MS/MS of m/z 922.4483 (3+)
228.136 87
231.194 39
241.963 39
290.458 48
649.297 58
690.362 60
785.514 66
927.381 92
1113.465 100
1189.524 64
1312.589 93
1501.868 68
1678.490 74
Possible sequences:
- VQLDLAEIDLSQGAAQWYDLMDDR (toss-up, 60%)
- something unlisted (toss-up, 40%)
Neutral mass: 2764.323 Da
Peak identities: 228.14 -> b2 | 649.30 -> y5 | 927.38 -> y7 | 1113.47 -> y8 | 1312.59 -> y10

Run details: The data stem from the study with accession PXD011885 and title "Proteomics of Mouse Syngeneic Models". In terms of species, the sample is from Mus musculus. The sample: strain: EL4; tumor type: T cell lymphoma; extract: membrane-enriched fraction. The proteins had been digested by trypsin. Note that the data were acquired on Q Exactive with HCD fragmentation.